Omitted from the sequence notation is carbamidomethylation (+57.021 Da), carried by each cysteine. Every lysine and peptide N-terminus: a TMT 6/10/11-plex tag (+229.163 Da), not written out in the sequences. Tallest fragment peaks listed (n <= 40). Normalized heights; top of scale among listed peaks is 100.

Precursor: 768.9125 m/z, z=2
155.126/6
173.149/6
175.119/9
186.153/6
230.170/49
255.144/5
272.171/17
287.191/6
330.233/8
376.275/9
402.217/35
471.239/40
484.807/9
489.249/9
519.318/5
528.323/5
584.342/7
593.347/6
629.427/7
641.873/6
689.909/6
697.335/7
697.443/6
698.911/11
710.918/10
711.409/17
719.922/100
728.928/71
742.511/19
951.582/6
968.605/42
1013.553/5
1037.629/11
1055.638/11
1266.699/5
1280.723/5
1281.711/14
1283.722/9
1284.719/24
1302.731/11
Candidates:
#1 GDS[+79.9663]PELKPR, 99%
Calculated mass: 1535.8115 Da | Error: -0.7 ppm | Bond coverage: 7 of 8 | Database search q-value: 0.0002 | Stretches of unproven order: P4-E5
Identified fragments: y1 (175.119), tag ion (230.170), y2-NH3 (255.144), y2 (272.171), b1 (287.191), b2 (402.217), b3-H3PO4 (471.239), y6++ (484.807), y7-H3PO4++ (519.318), b7-H3PO4++ (584.342), y3 (629.427), b5-H3PO4 (697.335), PELK internal (697.443), precursor-H3PO4++ (719.922), y4 (742.511), y6-NH3 (951.582), y6 (968.605), y7-H3PO4 (1037.629)

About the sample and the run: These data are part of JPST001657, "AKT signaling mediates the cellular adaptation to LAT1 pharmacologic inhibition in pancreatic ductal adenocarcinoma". Sample: Homo sapiens. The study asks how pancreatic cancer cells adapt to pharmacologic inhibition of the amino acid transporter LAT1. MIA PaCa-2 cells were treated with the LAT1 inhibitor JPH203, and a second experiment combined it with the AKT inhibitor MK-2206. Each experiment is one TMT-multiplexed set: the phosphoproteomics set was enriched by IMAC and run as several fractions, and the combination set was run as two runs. Cleaved with trypsin. MS/MS acquired on Q Exactive.